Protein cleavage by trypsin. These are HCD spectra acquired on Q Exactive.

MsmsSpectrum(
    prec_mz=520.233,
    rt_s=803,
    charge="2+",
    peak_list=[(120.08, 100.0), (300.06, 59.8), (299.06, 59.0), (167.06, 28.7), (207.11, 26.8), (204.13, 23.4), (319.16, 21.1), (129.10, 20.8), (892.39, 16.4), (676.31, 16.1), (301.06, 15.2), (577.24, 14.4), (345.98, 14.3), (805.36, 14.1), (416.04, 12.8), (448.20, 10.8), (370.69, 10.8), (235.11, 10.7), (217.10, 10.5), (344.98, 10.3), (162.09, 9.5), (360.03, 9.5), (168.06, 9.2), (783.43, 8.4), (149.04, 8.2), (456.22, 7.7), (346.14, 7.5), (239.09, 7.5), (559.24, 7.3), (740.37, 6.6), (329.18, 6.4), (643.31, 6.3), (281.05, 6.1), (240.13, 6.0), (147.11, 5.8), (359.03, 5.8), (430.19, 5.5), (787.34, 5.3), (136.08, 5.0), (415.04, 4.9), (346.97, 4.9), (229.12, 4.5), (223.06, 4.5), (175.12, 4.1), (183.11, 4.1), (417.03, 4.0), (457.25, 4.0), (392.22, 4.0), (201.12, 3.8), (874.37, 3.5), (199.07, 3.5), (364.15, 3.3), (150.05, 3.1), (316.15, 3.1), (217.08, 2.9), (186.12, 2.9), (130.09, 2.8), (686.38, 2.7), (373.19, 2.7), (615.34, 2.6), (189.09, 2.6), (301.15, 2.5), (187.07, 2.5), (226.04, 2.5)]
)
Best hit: FSEVEEN[+0.9840]GK
ID confidence: 0.99
Runners-up: nothing close
Modifications: deamidation on N7
Backbone bonds with an ion: 8 of 8
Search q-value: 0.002
Observed mass: 1038.451 Da
Order taken from the database: none
Fragment assignments: 147.11: y1 | 204.13: y2 | 319.16: y3 | 448.20: y4 | 577.24: y5 | 676.31: y6 | 805.36: y7 | 892.39: y8 | 235.11: b2 | 364.15: b3 | 129.10: y1-H2O | 130.09: y1-NH3 | 186.12: y2-H2O | 301.15: y3-H2O | 430.19: y4-H2O | 559.24: y5-H2O | 787.34: y7-H2O | 874.37: y8-H2O | 217.10: b2-H2O | 346.14: b3-H2O | 207.11: a2 | 201.12: int EV-CO | 229.12: int EV | 316.15: int SEV | 120.08: imm. F